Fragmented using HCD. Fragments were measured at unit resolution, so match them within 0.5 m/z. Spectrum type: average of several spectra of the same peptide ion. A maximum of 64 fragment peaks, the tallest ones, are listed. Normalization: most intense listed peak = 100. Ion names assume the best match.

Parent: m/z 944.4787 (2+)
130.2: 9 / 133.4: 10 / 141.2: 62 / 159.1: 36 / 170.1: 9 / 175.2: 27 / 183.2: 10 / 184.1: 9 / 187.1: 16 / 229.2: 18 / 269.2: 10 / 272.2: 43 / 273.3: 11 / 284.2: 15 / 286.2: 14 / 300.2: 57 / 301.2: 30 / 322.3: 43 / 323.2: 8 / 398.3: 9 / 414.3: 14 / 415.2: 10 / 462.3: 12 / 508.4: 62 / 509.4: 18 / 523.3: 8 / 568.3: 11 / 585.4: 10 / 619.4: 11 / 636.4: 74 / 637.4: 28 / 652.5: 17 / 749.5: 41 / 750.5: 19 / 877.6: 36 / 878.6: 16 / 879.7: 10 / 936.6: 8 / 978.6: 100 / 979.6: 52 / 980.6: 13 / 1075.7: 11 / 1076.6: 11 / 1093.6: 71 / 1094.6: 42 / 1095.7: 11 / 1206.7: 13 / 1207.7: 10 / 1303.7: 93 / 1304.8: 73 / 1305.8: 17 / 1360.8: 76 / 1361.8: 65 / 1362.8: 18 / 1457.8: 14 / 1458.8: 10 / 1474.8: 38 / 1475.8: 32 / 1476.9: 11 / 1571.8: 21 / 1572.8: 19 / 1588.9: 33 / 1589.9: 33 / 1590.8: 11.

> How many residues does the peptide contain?
It contains 15 residues.

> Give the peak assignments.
{"175.2": "y1", "322.3": "y2", "508.4": "y3", "636.4": "y4", "749.5": "y5", "877.6": "y6", "978.6": "y7", "1093.6": "y8", "1206.7": "y9", "1303.7": "y10", "652.5": "y10^2", "1360.8": "y11", "1474.8": "y12", "1588.9": "y13", "300.2": "b2", "414.3": "b3", "585.4": "b5", "619.4": "y4-NH3", "1075.7": "y8-H2O", "1076.6": "y8-NH3", "1457.8": "y12-NH3", "1571.8": "y13-NH3", "568.3": "b5-NH3", "272.2": "a2", "159.1": "immonium W", "509.4": "y3 13C", "637.4": "y4 13C", "750.5": "y5 13C", "878.6": "y6 13C", "979.6": "y7 13C", "1094.6": "y8 13C", "1207.7": "y9 13C", "1304.8": "y10 13C", "1361.8": "y11 13C", "1458.8": "y12-NH3 13C", "1475.8": "y12 13C", "1572.8": "y13-NH3 13C", "1589.9": "y13 13C"}

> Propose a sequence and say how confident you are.
IWNNGPLDTQIQWFR (prob. 0.99)

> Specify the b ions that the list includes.
b2, b3 and b5.

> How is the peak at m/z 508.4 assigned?
The identity of the m/z 508.4 peak is y3: the last 3 residues (WFR), charge 1+.

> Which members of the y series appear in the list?
y1, y2, y3, y4, y5, y6, y7, y8, y9, y10, y11, y12 and y13.

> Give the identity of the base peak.
m/z 978.6 = y7; the last 7 residues (TQIQWFR), charge 1+.